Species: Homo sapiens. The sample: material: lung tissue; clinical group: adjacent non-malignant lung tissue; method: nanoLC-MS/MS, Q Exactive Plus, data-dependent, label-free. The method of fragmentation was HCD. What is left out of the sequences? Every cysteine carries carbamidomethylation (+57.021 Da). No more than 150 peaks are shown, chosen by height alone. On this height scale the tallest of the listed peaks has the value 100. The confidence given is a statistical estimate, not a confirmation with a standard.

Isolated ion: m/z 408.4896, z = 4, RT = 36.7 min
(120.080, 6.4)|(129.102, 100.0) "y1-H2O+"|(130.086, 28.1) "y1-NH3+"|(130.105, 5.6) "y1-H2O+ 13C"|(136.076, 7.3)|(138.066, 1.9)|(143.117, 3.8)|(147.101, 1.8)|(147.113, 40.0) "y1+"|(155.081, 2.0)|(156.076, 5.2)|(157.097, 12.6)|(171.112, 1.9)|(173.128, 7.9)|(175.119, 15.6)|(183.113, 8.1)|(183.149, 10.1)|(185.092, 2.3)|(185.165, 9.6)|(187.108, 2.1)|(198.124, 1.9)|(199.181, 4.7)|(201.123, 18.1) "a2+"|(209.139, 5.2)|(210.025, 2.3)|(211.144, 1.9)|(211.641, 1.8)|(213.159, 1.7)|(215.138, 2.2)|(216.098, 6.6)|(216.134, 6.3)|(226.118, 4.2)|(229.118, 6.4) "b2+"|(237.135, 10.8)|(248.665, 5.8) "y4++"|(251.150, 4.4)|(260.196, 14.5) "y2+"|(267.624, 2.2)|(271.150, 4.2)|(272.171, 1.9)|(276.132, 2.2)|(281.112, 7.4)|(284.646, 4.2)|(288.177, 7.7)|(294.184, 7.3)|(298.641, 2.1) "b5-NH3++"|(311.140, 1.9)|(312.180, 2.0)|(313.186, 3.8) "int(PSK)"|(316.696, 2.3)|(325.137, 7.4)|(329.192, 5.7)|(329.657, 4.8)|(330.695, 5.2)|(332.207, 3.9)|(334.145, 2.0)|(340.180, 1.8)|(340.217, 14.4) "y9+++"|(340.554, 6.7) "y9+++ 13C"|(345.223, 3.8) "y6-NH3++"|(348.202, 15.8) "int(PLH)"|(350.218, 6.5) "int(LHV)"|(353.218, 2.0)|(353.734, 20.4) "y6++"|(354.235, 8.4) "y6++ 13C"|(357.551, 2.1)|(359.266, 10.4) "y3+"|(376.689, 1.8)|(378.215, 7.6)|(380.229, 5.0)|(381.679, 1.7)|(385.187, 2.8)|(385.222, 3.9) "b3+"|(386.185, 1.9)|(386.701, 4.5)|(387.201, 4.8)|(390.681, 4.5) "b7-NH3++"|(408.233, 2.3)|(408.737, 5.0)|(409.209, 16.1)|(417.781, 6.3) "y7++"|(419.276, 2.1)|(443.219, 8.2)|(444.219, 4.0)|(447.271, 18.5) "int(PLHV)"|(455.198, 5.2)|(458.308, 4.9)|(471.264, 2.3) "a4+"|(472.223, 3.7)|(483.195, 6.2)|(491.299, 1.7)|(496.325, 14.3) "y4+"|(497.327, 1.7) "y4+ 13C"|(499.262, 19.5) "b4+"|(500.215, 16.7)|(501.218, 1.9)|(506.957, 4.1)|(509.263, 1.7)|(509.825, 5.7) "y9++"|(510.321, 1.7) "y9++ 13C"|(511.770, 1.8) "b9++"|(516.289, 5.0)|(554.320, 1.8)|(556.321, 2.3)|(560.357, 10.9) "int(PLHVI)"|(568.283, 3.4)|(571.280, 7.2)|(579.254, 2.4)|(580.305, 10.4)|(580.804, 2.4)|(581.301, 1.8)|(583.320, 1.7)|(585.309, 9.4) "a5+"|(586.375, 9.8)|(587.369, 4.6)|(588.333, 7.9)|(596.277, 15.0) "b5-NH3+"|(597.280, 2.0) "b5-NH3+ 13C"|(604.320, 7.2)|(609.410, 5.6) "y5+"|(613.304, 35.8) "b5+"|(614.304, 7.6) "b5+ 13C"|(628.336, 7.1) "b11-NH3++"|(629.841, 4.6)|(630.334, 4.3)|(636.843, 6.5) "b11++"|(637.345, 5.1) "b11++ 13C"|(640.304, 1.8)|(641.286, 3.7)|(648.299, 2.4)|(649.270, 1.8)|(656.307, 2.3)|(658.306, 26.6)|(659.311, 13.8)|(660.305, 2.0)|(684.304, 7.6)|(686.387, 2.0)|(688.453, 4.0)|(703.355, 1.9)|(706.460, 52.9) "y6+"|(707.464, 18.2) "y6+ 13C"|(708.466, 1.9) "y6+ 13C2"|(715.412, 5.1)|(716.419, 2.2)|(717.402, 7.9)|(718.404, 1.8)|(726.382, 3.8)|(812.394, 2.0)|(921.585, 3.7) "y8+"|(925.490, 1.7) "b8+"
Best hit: LDRNNPSKPLHVIK (0.99)
Mods: none
Explained intensity: 53%
Backbone bonds with an ion: 12 of 13
From protein: WD repeat-containing protein 1 (WDR1, O75083)
Residues: 304-317
Measured neutral mass: 1629.929 Da
Residues the ladder does not order: L1-D2